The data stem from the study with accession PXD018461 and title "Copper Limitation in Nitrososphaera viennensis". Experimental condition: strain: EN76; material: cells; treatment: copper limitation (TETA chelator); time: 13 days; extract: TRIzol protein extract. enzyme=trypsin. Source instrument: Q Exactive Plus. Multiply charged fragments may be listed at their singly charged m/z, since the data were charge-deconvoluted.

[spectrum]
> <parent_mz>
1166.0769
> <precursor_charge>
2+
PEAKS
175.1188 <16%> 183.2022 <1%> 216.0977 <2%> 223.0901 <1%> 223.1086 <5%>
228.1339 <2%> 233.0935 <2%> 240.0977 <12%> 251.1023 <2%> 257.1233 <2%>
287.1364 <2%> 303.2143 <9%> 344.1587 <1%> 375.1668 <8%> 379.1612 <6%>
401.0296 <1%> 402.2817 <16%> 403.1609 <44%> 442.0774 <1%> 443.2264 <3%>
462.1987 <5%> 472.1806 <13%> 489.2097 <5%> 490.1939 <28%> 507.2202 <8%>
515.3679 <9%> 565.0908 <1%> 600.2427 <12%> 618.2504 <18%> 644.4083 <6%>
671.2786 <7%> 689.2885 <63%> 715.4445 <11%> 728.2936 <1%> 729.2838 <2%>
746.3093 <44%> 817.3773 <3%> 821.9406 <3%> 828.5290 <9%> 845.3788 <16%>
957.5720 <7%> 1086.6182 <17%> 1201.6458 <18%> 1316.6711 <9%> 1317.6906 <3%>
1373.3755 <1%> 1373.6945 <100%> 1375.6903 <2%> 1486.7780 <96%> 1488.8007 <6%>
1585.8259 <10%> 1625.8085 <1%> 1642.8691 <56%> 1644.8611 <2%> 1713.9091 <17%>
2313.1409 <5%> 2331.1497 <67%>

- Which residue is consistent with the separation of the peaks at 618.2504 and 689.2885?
  It works out to 71.0381, which fits alanine (A) (residue mass 71.0371).

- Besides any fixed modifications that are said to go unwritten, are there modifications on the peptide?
  Yes. Reportable: cyclisation to pyroglutamate on the N-terminus.

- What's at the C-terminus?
  Arginine, symbol R.

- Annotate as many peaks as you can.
  y(1) +R 175.1188
y(2) +K 303.2143
y(3) +V 402.2817
y(4) +I 515.3679
y(5) +E 644.4083
y(6) +A 715.4445
y(7) +L 828.5290
y(8) +E 957.5720
y(9) +E 1086.6182
y(10) +D 1201.6458
y(11) +D 1316.6711
y(12) +G 1373.6945
y(13) +L 1486.7780
y(14) +V 1585.8259
y(15) +G 1642.8691
y(15)^2 821.9406
y(16) +A 1713.9091
b(2) +(-17.03)-QQ 240.0977
b(3) +Y 403.1609
b(4) +S 490.1939
b(5) +Q 618.2504
b(6) +A 689.2885
b(7) +G 746.3093
b(8) +V 845.3788
b(4)-H2O 472.1806
b(5)-H2O 600.2427
b(6)-H2O 671.2786
b(7)-H2O 728.2936
b(7)-NH3 729.2838
a(3) 375.1668
a(4) 462.1987
p 2331.1497
SQ internal 216.0977
YS-CO internal 223.1086
AGV internal 228.1339
YS-H2O internal 233.0935
YS internal 251.1023
QAG internal 257.1233
SQA internal 287.1364
SQAG internal 344.1587
QYS internal 379.1612
QYSQ internal 507.2202

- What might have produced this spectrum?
  (-17.03)-QQYSQAGVLGDDEELAEIVKR (near certain)

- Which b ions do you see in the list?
  b2, b3, b4, b5, b6, b7 and b8.

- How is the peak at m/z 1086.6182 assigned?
  m/z 1086.6182 is due to y(9), that is, the last 9 residues (EELAEIVKR), charge 1+.

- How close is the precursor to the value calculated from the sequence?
  The calculated m/z comes out at 1166.0768, for an error of +0.1 ppm.